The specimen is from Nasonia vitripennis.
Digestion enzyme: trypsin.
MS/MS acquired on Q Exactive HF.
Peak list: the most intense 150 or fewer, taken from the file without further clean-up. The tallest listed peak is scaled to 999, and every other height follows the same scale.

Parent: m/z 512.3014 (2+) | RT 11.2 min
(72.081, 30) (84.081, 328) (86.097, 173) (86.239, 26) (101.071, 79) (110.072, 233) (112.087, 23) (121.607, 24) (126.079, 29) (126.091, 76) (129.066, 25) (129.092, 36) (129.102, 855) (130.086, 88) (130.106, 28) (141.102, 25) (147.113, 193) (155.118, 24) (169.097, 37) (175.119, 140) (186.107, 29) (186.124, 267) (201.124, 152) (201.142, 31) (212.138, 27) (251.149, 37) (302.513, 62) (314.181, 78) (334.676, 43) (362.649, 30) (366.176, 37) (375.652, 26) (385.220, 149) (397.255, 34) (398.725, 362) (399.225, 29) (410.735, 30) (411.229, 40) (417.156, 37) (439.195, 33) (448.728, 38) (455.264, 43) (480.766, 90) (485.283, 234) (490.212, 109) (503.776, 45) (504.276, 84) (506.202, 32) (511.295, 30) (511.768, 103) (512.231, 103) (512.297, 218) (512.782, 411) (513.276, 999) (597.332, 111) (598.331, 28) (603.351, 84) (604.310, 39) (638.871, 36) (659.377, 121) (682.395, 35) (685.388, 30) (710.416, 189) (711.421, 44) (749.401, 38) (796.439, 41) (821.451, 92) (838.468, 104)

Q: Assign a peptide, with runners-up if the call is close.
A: GKQLAEHLK
Est. probability: 99%

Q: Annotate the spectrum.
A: imm(K-NH3) = 84.08; imm(L/I) = 86.10; imm(Q) = 101.07; imm(H) = 110.07; y1-H2O = 129.10; y1-NH3 = 130.09; y1-H2O 13C = 130.11; y1 = 147.11; b2-NH3 = 169.10; b2 = 186.12; b3 = 314.18; y3 = 397.26; y7-H2O++ = 410.74; y7-NH3++ = 411.23; precursor++ = 512.30; y5 = 597.33; y5 13C = 598.33; y6 = 710.42; y6 13C = 711.42; y7-NH3 = 821.45; y7 = 838.47

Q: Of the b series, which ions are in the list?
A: b2 and b3.

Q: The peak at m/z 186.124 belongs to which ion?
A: m/z: 186.124 | Ion: b2 | Description: the first 2 residues (GK), charge 1+